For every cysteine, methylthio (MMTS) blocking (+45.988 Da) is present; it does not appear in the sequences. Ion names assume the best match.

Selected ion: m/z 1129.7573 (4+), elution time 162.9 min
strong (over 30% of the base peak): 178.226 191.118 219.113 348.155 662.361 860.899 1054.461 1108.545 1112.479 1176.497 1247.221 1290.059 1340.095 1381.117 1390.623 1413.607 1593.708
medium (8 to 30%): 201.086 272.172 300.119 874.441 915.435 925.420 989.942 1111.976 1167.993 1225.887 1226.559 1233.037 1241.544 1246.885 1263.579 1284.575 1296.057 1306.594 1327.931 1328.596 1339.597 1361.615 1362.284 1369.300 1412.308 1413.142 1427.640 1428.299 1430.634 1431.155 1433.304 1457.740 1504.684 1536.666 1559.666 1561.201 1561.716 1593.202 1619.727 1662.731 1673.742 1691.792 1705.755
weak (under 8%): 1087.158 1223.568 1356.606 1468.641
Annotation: [(272.17, "y2"), (662.36, "y6"), (874.44, "y8"), (1108.55, "y10"), (1223.57, "y11"), (860.90, "y15++"), (925.42, "y16++"), (989.94, "y17++"), (1054.46, "y18++"), (1111.98, "y19++"), (1176.50, "y20++"), (1233.04, "y21++"), (1290.06, "y22++"), (1339.60, "y23++"), (1593.20, "y27++"), (1246.89, "y32+++"), (1284.58, "y33+++"), (1433.30, "y37+++"), (219.11, "b2"), (348.16, "b3"), (1691.79, "b15"), (1247.22, "b32+++"), (1167.99, "y20-NH3++"), (1561.20, "y27-CH4SO++"), (1427.64, "b13-H2O"), (191.12, "a2"), (201.09, "int. AE"), (300.12, "int. SPD"), (1340.10, "y23++ M+1"), (1561.72, "y27-CH4SO++ M+1"), (1593.71, "y27++ M+1")]
Top candidate: FAESTEISELSHNFVM(+15.99)VNLEDEEEPRDEDFSPDGGYIPR
Estimated confidence: 99%
Molecular formula: C195H287N49O73S
Mass error: +0.6 ppm
Matched intensity: 60%
From protein: Thioredoxin domain-containing protein 12 (Txndc12, Q9CQU0)
Residues: 74-112
Measured neutral mass: 4515.000 Da

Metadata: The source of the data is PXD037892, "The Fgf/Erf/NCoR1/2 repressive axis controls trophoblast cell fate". The biological material was derived from Mus musculus. The sample: strain: TSGFP trophoblast stem cell line; material: trophoblast stem cells; genotype: Tbl1x-3xFlag overexpression; treatment: PD0325901; dose: 3 µM; extract: anti-FLAG co-immunoprecipitation of nuclear extract, on-bead digest; method: Orbitrap Fusion Lumos. The sample was digested using trypsin. How were the ions fragmented? By HCD.